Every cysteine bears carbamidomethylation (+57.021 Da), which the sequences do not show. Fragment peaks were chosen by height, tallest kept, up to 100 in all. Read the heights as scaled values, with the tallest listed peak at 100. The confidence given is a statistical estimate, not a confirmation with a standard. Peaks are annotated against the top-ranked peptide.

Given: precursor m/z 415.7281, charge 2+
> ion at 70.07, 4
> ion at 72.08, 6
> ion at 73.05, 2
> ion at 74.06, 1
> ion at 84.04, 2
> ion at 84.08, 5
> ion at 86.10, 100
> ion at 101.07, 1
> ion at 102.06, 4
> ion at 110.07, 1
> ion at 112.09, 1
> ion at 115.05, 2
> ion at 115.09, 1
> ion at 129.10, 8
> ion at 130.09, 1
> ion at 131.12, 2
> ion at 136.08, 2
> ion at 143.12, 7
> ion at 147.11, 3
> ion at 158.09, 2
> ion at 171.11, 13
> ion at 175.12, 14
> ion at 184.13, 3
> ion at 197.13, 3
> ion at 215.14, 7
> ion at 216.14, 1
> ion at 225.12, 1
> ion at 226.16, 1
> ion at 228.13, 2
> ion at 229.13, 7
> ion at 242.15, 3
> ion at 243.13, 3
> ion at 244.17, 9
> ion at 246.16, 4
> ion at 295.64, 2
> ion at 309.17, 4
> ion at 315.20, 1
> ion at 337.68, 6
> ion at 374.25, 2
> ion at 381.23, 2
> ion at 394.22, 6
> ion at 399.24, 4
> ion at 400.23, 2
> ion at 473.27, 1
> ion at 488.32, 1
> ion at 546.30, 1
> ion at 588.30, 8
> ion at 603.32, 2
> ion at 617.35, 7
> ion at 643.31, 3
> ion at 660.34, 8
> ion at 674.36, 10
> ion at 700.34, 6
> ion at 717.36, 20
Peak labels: 175.12 (y1); 246.16 (y2); 546.30 (y4); 603.32 (y5); 660.34 (y6); 717.36 (y7); 171.11 (b2); 228.13 (b3); 158.09 (y1-NH3); 229.13 (y2-NH3); 400.23 (y3-NH3); 643.31 (y6-NH3); 700.34 (y7-NH3); 143.12 (a2); 115.05 (int(GG)); 84.04 (immonium E-H2O); 86.10 (immonium L/I); 102.06 (immonium E); 112.09 (immonium R-NH3)
Candidate: LGGGEK[+43.0058]AR (very likely, 85%)
Monoisotopic mass: 829.4406 Da | Matched intensity: 62% | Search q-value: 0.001 | From protein: Methylcrotonoyl-CoA carboxylase beta chain, mitochondrial (MCCC2, Q9HCC0) | Location: 65-72 | Protein's organism: Homo sapiens | Observed mass: 829.442 Da | Residues the ladder does not order: E5-K6

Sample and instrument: Sample origin: Homo sapiens. Proteins were digested with trypsin. Instrument: Q Exactive HF; fragmentation: HCD.